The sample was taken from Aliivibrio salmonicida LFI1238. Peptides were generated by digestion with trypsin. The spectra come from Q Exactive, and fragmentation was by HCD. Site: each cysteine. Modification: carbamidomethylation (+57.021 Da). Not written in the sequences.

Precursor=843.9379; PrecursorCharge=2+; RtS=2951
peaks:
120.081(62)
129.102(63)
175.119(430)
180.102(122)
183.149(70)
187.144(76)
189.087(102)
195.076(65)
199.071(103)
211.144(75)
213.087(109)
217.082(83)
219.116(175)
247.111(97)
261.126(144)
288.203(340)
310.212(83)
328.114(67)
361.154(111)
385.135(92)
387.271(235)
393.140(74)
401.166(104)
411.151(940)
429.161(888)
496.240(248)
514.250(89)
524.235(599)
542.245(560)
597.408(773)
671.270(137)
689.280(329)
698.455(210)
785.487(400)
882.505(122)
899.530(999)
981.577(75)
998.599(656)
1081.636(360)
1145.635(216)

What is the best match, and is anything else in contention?
1. [Gln->pyro-Glu]-QTDTLM[Oxidation]VNSTPIVIR (99%)

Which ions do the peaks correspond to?
175.119 y1
183.149 PI-CO internal
189.087 ST internal
195.076 b2-H2O
199.071 TD-H2O internal
211.144 PI internal
213.087 b2
217.082 TD internal
219.116 M[Oxidation]V-CO internal
247.111 M[Oxidation]V internal
261.126 LM[Oxidation] internal
288.203 y2
310.212 PIV internal
328.114 b3
361.154 M[Oxidation]VN internal
387.271 y3
401.166 a4
411.151 b4-H2O
429.161 b4
514.250 a5
524.235 b5-H2O
542.245 b5
597.408 y5
671.270 b6-H2O
689.280 b6
698.455 y6
785.487 y7
882.505 y8-NH3
899.530 y8
981.577 y9-NH3
998.599 y9
1081.636 y10-CH4SO
1145.635 y10

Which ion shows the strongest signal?
The ion observed at m/z 899.530 is y8. It represents the last 8 residues (NSTPIVIR), charge 1+.